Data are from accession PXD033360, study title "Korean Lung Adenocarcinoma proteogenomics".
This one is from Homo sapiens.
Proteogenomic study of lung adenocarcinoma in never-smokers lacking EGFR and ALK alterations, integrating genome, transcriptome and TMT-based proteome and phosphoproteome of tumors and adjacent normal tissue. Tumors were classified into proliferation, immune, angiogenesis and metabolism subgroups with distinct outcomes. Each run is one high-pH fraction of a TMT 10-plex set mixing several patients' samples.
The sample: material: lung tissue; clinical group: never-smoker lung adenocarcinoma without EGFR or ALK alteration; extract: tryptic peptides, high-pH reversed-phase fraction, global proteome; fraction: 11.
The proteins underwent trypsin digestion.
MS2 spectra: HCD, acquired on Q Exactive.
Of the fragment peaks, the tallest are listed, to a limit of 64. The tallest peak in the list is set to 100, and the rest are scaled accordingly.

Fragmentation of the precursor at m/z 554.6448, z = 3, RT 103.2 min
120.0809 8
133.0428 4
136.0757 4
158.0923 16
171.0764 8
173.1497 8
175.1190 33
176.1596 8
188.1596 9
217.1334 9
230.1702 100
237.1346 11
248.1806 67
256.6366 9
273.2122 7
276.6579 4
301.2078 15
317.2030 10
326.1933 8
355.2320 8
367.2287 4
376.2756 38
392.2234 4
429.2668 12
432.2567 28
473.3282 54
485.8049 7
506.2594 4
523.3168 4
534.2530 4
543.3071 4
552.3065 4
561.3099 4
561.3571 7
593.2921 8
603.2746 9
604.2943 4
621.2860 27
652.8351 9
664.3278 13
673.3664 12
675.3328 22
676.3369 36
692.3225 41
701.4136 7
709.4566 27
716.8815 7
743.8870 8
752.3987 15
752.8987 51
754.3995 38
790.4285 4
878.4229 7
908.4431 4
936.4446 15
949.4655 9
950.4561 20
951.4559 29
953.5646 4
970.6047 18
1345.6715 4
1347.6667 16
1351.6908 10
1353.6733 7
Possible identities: {"[TMT6plex]-SGC[Carbamidomethyl]SAPFPRPK[TMT6plex]": 0.99}
Mods: a TMT 6/10/11-plex tag on the N-terminus, carbamidomethylation on C3 and a TMT 6/10/11-plex tag on K11
Precursor error: +0.0 ppm
Bond coverage: 7 of 10
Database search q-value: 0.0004
Protein: Junctional cadherin 5-associated protein (JCAD, Q9P266)
Observed mass: 1660.913 Da
Fragment ions:
ion	m/z
F immonium	120.0809
C(cam) immonium	133.0428
tag ion	230.1702
b1	317.2030
y4-NH3^2+	355.2320
y1	376.2756
y2	473.3282
y6^2+	485.8049
a3	506.2594
b3	534.2530
a4	593.2921
b4-H2O	603.2746
b4	621.2860
a5	664.3278
y10^2+	673.3664
b5	692.3225
y4-NH3	709.4566
a7	908.4431
b7	936.4446
y6	970.6047